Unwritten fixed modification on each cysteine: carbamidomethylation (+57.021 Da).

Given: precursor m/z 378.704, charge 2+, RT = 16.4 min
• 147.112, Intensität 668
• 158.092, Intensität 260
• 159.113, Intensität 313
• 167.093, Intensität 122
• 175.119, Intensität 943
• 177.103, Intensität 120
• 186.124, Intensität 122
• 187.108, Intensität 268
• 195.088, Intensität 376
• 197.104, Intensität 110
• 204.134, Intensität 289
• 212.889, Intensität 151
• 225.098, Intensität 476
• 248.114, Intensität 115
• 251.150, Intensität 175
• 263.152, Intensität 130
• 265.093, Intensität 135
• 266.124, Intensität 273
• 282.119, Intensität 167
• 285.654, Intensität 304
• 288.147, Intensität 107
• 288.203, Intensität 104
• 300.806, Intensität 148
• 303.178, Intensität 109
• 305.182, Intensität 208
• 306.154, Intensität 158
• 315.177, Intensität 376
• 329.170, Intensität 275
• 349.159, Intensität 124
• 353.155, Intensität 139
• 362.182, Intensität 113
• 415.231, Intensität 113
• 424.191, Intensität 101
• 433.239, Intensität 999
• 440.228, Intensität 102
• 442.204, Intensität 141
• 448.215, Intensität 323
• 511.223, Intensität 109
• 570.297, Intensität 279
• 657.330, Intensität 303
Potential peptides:
1) VSHGATGK | confident, 99%
Molecular formula: C31H53N11O11; Theoretical neutral mass: 755.3926 Da; Matched intensity: 61%; Bond coverage: 6 of 7; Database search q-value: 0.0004; Protein match: Argininosuccinate synthase (Ass1, P09034); Residues whose order the peaks leave open: G4-A5
Annotation: 147.112 -> y1+; 159.113 -> a2+; 167.093 -> internal-HG-CO; 186.124 -> y2-H2O+; 187.108 -> b2+; 195.088 -> internal-HG; 197.104 -> internal-SH-CO; 204.134 -> y2+; 225.098 -> internal-SH; 266.124 -> internal-HGA; 282.119 -> internal-SHG; 285.654 -> y6++; 305.182 -> y3+; 306.154 -> b3-H2O+; 329.170 -> y7++; 353.155 -> internal-SHGA; 415.231 -> y5-H2O+; 433.239 -> y5+; 570.297 -> y6+; 657.330 -> y7+

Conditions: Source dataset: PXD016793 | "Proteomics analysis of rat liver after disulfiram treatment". Derived from Rattus norvegicus. Protease: trypsin. Precursors were fragmented using HCD; instrument: Q Exactive.